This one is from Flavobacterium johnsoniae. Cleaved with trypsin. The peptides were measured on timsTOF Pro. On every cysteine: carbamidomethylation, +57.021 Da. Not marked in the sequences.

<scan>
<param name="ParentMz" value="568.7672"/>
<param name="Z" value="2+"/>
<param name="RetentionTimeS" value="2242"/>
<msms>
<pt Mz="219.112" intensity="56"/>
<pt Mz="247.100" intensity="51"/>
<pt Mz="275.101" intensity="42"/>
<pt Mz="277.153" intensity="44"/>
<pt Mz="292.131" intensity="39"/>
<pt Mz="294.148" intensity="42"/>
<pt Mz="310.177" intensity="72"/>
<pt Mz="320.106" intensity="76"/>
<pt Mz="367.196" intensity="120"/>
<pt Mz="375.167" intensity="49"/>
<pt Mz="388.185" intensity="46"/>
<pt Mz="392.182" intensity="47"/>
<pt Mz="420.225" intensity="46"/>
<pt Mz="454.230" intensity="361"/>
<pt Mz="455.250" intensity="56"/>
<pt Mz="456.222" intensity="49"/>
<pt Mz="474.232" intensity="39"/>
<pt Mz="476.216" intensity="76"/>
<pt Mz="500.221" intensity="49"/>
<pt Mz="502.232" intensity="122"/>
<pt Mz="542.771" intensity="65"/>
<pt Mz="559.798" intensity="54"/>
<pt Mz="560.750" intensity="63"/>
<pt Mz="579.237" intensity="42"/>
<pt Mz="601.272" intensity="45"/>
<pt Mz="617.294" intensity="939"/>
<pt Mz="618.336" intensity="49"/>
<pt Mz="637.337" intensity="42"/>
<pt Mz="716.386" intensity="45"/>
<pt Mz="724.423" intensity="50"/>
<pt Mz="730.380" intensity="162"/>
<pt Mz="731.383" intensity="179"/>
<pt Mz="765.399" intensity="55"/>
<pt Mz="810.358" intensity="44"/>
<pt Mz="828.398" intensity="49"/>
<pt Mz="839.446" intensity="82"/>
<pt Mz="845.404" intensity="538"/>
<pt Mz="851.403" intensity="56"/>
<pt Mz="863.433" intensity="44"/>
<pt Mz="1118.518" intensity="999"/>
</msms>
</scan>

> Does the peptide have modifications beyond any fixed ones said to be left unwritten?
The answer is no.

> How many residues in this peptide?
9 residues in total.

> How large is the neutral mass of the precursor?
Neutral mass: 1135.520 Da; formula: (m/z − 1.00728) × 2.

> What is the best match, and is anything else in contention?
1) QYDLYSGYK | almost certain, 99%

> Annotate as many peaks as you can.
617.294 -> y5, 845.404 -> y7, 454.230 -> y4, 730.380 -> y6, 502.232 -> b4-H2O, 367.196 -> y3, 310.177 -> y2, 392.182 -> YDL internal, 277.153 -> LY internal, 275.101 -> b2-NH3, 292.131 -> b2

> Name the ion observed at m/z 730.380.
The signal at m/z 730.380 corresponds to y6, namely the last 6 residues (LYSGYK), charge 1+.

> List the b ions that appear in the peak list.
b2.